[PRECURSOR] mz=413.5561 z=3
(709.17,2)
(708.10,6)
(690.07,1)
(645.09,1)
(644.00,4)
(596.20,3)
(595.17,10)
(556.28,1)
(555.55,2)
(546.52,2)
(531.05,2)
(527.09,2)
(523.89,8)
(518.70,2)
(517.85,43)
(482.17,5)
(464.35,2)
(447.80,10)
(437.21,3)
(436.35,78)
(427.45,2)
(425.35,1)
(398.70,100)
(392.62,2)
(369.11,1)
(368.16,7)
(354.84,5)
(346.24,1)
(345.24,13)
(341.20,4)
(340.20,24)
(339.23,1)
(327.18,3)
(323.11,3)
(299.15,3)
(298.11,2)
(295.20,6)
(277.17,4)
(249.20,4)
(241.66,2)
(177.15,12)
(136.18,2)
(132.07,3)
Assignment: (cam)-FYYLIHPTK
Match probability: 0.85
Lower-ranked matches: something else (confidence 0.15)
Mods: carbamidomethylation on the N-terminus
Molecular formula: C62H87N13O14
Calculated mass: 1237.6495 Da
Error: -2.5 ppm
Matched intensity: 57%
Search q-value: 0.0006
Source protein: Hyaluronan and proteoglycan link protein 1 (HAPLN1, P10915)
Location: 261-269
Fragment annotation: 177.15 [a1] | 241.66 [y4++] | 327.18 [y3-H2O] | 340.20 [a2] | 345.24 [y3] | 354.84 [y6++] | 368.16 [b2] | 369.11 [b2 13C] | 436.35 [y7++] | 447.80 [b6++] | 482.17 [y4] | 517.85 [y8++] | 531.05 [b3] | 595.17 [y5] | 596.20 [y5 13C] | 644.00 [b4] | 645.09 [b4 13C]

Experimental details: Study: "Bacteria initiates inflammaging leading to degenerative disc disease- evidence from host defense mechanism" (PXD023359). Organism: Homo sapiens. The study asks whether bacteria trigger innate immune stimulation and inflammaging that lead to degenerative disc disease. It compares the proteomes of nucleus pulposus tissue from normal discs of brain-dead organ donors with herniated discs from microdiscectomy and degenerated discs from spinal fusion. Experimental condition: clinical group: normal disc. The peptides result from digestion with trypsin. The measurements used LTQ Orbitrap Velos as the mass spectrometer and CID for fragmentation. Fragment m/z values are accurate only to about 0.5.